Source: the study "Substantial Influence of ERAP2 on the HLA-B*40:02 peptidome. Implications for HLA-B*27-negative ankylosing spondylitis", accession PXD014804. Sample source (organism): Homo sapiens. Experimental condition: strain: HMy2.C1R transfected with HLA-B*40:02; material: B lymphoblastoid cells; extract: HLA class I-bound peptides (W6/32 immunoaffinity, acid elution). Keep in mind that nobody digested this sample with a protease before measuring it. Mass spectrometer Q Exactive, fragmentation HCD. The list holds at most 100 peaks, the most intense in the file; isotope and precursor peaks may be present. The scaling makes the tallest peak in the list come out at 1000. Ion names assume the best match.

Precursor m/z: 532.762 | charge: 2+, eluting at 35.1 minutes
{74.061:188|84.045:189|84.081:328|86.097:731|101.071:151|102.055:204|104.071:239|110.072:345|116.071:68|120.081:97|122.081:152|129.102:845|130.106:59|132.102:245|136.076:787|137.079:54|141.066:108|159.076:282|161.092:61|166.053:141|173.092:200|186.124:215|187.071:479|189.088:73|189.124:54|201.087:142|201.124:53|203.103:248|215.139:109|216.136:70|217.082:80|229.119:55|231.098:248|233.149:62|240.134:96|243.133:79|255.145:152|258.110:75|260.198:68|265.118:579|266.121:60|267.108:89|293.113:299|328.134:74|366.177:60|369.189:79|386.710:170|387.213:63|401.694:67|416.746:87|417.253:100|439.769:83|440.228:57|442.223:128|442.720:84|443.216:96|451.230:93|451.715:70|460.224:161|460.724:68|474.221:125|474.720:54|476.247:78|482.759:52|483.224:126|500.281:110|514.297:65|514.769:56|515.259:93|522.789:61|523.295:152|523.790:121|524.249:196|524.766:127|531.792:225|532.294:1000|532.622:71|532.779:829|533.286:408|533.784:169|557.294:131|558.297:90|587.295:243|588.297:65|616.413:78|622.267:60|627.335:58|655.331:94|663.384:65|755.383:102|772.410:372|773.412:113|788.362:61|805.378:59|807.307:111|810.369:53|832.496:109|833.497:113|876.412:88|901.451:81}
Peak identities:
255.15,y2
369.19,y3
440.23,y4
587.30,y5
772.41,y7
386.71,y7++
901.45,y8
451.23,y8++
293.11,b2
810.37,b7
474.22,b8++
755.38,y7-NH3
442.22,y8-H2O++
442.72,y8-NH3++
460.22,b4-H2O
265.12,a2
524.25,precursor-NH3++
84.05,Imm-E-H2O
84.08,Imm-K-NH3
102.06,Imm-E
110.07,Imm-H
120.08,Imm-F
136.08,Imm-Y
137.08,Imm-Y isotope
266.12,a2 isotope
387.21,y7++ isotope
474.72,b8++ isotope
588.30,y5 isotope
773.41,y7 isotope
Possible identities:
1. YEGKFANHV - 99%
Modifications: none
Molecular formula: C49H69N13O14
Theoretical neutral mass: 1063.5087 Da
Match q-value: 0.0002